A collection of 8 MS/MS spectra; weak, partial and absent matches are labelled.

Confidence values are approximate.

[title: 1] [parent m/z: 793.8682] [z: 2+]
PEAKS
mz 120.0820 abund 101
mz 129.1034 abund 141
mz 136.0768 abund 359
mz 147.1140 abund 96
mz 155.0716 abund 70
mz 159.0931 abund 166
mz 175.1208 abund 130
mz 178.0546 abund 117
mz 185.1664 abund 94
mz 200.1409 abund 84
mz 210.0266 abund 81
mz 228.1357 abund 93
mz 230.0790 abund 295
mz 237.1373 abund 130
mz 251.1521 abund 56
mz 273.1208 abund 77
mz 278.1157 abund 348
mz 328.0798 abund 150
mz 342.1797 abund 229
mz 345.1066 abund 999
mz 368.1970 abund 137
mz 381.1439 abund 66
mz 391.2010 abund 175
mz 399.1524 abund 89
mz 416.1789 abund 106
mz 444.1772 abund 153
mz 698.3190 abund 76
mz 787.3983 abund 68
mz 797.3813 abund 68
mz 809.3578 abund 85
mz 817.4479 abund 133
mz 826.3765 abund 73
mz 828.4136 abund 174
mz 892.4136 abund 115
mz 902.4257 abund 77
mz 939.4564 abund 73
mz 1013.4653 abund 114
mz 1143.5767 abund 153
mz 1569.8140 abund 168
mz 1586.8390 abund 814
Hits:
1) DNDVIQDSSSALHVS: 90%
Monoisotopic mass: 1585.7220 Da
Mass error: -0.1 ppm
Backbone bonds with an ion: 6 of 14
Neutral mass: 1585.722 Da
Annotated peaks:
  230.08 b2+
  328.08 b3-NH3+
  342.18 y3+
  345.11 b3+
  416.18 a4+
  444.18 b4+
  787.40 y8+
  902.43 y9+
  1013.47 y10-NH3+
  1143.58 y11+

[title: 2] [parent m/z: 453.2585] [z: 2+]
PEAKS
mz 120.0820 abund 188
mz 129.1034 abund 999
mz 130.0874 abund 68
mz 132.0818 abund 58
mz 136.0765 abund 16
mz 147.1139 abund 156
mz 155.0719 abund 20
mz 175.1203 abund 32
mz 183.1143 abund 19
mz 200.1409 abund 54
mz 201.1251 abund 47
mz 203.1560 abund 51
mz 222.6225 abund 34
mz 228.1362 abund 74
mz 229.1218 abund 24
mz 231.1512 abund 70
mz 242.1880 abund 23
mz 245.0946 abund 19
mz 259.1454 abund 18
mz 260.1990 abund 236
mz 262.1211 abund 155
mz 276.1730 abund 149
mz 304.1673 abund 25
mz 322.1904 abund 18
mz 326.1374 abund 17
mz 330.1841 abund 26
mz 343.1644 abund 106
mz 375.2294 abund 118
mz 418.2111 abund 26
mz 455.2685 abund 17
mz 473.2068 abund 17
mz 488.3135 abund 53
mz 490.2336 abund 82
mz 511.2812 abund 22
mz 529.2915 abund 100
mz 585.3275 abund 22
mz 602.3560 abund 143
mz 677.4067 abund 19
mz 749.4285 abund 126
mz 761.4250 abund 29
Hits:
1) [Carbamidomethyl]-VFNIDLK: 85%
2) something else: 15%
Monoisotopic mass: 904.5018 Da
Mass error: +0.7 ppm
Backbone bonds with an ion: 6 of 6
Neutral mass: 904.502 Da
Annotated peaks:
  120.08 F immonium
  129.10 a1+
  130.09 y1-NH3+
  147.11 y1+
  200.14 int(NI-CO)
  201.13 int(ID-CO)
  228.14 int(NI)
  229.12 int(ID)
  242.19 y2-H2O+
  260.20 y2+
  262.12 int(FN)
  276.17 a2+
  304.17 b2+
  343.16 int(NID)
  375.23 y3+
  418.21 b3+
  488.31 y4+
  490.23 int(FNID)
  585.33 y5-NH3+
  602.36 y5+
  749.43 y6+

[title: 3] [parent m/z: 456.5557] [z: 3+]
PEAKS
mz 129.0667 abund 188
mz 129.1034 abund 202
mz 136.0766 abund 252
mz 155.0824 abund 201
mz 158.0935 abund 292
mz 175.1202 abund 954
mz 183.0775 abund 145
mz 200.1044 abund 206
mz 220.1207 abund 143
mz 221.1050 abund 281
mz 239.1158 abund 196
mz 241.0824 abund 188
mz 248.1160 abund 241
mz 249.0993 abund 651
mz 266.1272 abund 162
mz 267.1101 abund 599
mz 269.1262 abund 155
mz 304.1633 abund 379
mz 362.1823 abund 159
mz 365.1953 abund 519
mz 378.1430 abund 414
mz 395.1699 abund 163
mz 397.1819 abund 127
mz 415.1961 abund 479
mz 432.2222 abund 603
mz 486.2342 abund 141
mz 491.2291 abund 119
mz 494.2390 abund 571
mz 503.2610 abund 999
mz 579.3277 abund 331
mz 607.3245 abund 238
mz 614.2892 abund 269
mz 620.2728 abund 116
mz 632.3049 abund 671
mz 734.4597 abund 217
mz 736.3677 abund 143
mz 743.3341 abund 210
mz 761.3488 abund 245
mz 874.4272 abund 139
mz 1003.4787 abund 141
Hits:
1) VQHELEEAAE[Carbamidomethyl]R: 65%
2) something else: 35%
Neutral mass: 1366.645 Da
Annotated peaks:
  158.09 y1-NH3+
  175.12 y1+
  239.12 int(HE-CO)
  249.10 int(HE-H2O)
  266.13 int(QH)
  267.11 int(HE)
  304.16 b5++
  365.20 b3+
  395.17 int(QHE)
  415.20 y3-NH3+
  432.22 y3+
  486.23 y4-NH3+
  494.24 b4+
  503.26 y4+
  579.33 a5+
  607.32 b5+
  614.29 y5-H2O+
  632.30 y5+
  736.37 b6+
  743.33 y6-H2O+
  761.35 y6+
  874.43 y7+
  1003.48 y8+

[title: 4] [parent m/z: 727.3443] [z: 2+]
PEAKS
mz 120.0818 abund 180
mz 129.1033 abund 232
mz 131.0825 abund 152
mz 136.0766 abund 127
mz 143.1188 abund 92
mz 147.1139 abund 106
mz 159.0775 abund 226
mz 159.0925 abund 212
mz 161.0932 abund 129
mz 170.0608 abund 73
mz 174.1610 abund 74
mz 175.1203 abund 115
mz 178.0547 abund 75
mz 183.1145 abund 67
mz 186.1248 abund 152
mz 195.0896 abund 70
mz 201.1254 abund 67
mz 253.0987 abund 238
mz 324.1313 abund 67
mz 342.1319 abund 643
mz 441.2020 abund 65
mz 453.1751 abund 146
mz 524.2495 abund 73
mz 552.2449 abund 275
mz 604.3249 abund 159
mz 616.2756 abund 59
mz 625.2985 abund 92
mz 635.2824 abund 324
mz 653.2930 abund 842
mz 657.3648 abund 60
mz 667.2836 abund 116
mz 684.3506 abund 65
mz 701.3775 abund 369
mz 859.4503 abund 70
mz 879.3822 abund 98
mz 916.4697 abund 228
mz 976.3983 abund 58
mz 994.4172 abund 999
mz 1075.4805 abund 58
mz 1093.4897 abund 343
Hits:
1) HGEEVTPEDVLSAA: 99%
Monoisotopic mass: 1452.6733 Da
Mass error: +0.5 ppm
Backbone bonds with an ion: 9 of 13
Neutral mass: 1452.674 Da
Annotated peaks:
  131.08 int(SA-CO)
  159.08 int(SA)
  161.09 y2+
  183.11 int(VT-H2O)
  195.09 b2+
  201.13 int(VT)
  324.13 b3+
  342.13 int(PED)
  441.20 int(PEDV)
  453.18 b4+
  524.25 a5+
  552.24 b5+
  625.30 a6+
  635.28 b6-H2O+
  653.29 b6+
  879.38 b8+
  976.40 b9-H2O+
  994.42 b9+
  1075.48 b10-H2O+
  1093.49 b10+

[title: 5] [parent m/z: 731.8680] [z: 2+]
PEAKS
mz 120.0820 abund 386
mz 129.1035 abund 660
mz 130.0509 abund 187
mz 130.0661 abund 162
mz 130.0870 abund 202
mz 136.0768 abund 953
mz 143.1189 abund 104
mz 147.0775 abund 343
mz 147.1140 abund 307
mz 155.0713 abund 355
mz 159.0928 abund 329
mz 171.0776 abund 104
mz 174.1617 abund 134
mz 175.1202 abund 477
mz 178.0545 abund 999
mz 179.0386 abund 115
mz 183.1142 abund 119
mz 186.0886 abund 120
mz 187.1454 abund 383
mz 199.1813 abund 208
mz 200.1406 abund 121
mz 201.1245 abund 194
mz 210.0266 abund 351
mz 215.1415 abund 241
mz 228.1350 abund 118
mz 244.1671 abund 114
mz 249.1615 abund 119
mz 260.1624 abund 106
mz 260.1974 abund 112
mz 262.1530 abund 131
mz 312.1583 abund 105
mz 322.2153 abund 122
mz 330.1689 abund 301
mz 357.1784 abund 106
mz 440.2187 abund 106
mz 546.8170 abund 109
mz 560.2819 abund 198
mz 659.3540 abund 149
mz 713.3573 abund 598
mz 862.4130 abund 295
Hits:
1) EHGLNPDVVQNIQ: 30%
2) something else: 70%
Neutral mass: 1461.721 Da
Annotated peaks:
  130.05 y1-NH3+
  147.08 y1+
  260.16 y2+
  357.18 y3-NH3+
  862.41 b8+

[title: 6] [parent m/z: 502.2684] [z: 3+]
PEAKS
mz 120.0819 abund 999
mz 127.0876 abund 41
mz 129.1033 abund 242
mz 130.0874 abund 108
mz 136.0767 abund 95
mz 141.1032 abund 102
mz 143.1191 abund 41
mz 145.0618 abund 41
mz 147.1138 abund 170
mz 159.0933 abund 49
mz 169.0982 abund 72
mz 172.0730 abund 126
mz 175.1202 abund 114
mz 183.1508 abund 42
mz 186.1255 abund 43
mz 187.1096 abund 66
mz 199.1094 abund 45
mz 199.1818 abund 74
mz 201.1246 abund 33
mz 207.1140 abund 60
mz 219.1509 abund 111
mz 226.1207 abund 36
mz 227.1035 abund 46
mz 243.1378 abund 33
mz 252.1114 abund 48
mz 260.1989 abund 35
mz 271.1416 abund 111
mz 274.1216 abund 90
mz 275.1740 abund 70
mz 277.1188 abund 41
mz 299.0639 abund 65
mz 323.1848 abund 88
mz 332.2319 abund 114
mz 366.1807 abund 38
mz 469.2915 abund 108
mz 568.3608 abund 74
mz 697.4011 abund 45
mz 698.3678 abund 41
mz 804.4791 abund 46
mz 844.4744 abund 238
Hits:
1) GSFVNGVFEVHK[Carbamidomethyl]K: 70%
2) GSFVNGVFEVH[Carbamidomethyl]KK: 5%
3) something else: 25%
The doubt is over which residue is modified.
Neutral mass: 1503.783 Da
Annotated peaks (best match):
  120.08 F immonium
  129.10 y1-H2O+
  130.09 y1-NH3+
  145.06 b2+
  147.11 y1+
  172.07 int(NG)
  271.14 int(VNG)
  274.12 b3-H2O+
  277.12 int(FE)
  323.18 int(HK[Carbamidomethyl])
  332.23 y2+
  366.18 int(EVH)
  469.29 y3+
  568.36 y4+
  697.40 y5+
  844.47 y6+

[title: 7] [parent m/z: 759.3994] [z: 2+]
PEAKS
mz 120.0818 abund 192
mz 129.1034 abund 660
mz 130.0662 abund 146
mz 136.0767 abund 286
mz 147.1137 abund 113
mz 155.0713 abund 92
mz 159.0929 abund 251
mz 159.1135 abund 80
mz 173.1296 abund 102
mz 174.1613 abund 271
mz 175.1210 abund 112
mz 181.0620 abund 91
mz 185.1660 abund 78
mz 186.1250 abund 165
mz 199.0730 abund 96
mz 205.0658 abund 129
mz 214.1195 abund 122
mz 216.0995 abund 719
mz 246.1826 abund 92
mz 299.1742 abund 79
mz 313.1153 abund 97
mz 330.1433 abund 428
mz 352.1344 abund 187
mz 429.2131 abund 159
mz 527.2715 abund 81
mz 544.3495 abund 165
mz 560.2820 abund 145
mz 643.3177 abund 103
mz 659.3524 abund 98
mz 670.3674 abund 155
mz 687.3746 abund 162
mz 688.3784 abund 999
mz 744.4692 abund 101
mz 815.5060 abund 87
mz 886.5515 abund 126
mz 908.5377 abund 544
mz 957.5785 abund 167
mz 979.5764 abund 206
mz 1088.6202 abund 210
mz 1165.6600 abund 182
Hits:
1) M[Oxidation]GFWAPLVLSHSR via the M+1 peak: 60%
2) something else: 40%
Neutral mass: 1516.784 Da (M+1 peak)
Annotated peaks:
  120.08 F immonium
  159.09 W immonium
  175.12 y1+
  205.07 b2+
  352.13 b3+
  908.54 y8+
  979.58 y9+
  1165.66 y10+

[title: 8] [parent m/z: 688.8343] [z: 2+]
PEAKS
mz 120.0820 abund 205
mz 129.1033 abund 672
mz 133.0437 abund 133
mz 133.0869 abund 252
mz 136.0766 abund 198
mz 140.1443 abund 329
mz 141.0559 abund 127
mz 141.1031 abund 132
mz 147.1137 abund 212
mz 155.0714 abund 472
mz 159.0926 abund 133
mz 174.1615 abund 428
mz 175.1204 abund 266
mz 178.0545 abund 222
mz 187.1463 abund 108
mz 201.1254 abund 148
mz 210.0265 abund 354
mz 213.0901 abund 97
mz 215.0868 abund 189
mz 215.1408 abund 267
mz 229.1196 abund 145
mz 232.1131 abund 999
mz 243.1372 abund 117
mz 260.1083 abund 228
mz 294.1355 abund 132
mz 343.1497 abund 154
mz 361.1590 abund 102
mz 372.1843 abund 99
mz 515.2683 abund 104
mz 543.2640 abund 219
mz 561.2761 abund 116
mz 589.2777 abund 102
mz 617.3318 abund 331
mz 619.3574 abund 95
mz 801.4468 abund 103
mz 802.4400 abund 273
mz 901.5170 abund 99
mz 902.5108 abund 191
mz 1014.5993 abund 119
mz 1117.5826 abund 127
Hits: unassigned
Neutral mass: 1375.654 Da

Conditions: Sample: Homo sapiens. Proximity-labelling proteomics to find proteins interacting with the Kv1.3 potassium channel in Jurkat T cells. TurboID was fused to the N or C terminus of Kv1.3, or to a C-terminal fusion lacking the PDZ-binding motif, and stably expressed. Biotinylated proteins (streptavidin pull-down) and whole-cell proteomes were compared with untransduced control cells (n=3 per group). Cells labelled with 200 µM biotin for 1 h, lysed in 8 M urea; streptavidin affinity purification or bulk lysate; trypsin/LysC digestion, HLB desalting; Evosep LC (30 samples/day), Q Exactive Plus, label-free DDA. Digested with trypsin. Fragment peaks have been charge-reduced to 1+ wherever their charge could be determined.